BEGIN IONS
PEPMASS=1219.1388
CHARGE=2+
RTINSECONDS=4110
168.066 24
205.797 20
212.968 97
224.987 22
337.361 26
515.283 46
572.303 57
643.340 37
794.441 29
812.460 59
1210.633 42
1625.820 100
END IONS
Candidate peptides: {"KLASQGNLPLEEWQSLAGPPSSK": "about even"}
Precursor neutral mass: 2436.263 Da
Fragment annotation: 1625.820 [y15]; 812.460 [b8]; 572.303 [y6]; 515.283 [y5]; 1210.633 [p-NH3^2+]; 643.340 [y7]

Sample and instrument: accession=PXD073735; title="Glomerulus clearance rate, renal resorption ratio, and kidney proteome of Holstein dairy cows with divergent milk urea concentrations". Derived from Bos taurus. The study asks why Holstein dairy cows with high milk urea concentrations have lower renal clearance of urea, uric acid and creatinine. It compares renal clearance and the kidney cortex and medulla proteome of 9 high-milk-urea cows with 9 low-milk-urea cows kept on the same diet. Conditions of this sample: strain: German Holstein; material: kidney cortex and medulla; medium: total mixed ration, 15% crude protein. Proteins were digested with trypsin. Instrument for these spectra: Q Exactive HF.